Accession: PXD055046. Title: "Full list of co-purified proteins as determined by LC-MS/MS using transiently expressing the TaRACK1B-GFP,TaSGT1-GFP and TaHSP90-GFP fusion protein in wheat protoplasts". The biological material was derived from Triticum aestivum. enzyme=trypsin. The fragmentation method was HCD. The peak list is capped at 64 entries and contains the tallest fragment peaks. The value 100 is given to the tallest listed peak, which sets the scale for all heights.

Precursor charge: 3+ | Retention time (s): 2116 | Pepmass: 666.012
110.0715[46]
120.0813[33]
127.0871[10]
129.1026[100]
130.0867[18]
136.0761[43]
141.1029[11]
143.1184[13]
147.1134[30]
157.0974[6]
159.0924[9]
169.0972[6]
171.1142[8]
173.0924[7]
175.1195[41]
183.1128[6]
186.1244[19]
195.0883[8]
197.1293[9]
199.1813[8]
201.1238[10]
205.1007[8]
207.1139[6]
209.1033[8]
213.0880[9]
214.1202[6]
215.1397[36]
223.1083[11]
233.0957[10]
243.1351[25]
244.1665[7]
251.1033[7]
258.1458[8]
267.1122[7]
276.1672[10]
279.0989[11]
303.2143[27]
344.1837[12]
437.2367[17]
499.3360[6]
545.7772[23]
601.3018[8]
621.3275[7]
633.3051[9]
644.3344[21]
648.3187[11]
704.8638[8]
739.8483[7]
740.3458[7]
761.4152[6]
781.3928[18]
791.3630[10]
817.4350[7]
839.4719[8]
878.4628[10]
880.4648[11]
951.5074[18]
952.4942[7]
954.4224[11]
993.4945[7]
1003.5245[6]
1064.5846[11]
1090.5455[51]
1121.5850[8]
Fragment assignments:
175.1195: y1
303.2143: y2
644.3344: y5
781.3928: y6
880.4648: y7
951.5074: y8
1064.5846: y9
704.8638: y13²⁺
761.4152: y14²⁺
243.1351: b2
344.1837: b3
215.1397: a2
110.0715: immonium H
Top hit: IETMLGDTAIAVHPEDKR
Chance of being right: 0.99
PTMs: none | Chemical formula: C85H142N24O29S | Calculated mass: 1995.0095 Da | Backbone bonds with an ion: 11 of 17 | Precursor neutral mass: 1995.014 Da
Further peaks fit a co-eluting peptide: KLPDGSLMEITK [z=2] - y1 147.1134, y5 621.3275, y8 878.4628, y9 993.4945, y10 1090.5455